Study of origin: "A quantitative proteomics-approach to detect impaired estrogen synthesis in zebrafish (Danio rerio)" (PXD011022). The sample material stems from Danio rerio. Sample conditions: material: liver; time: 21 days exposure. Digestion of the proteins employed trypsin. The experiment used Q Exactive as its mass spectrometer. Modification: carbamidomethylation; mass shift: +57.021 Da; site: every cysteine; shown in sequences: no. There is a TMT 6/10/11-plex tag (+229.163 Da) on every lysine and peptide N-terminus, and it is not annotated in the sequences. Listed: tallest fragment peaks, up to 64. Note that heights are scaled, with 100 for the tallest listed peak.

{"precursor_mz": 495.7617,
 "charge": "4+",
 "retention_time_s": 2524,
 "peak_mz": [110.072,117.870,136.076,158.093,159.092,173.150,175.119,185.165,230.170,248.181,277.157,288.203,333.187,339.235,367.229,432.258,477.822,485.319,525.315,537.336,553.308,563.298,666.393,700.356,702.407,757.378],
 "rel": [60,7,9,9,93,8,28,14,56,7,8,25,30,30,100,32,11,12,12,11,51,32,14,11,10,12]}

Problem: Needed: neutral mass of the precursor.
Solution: That works out to 1979.018 Da: (m/z − 1.00728) × 4.

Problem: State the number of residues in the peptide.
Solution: Number of residues: 15.

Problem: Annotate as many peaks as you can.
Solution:
mz,ion
175.119,y1
333.187,y3
432.258,y4
563.298,y5
700.356,y6
757.378,y7
367.229,b1
553.308,b2
277.157,b2^2
666.393,b3
158.093,y1-NH3
339.235,a1
525.315,a2
110.072,immonium H
159.092,immonium W
230.170,intact tag

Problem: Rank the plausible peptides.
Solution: HWLVITEDGHMVTGR
Estimated probability: 0.99

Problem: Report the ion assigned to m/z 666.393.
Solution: Ion b3 is the peak at m/z 666.393: the first 3 residues (HWL), charge 1+.

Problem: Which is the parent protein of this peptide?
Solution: Mitochondrial amidoxime-reducing component 1 (mtarc1, Q58EJ9), residues 85 to 99 (shared; other genes: 1).

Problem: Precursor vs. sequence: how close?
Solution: With a calculated m/z of 495.7635, the error comes to -3.7 ppm.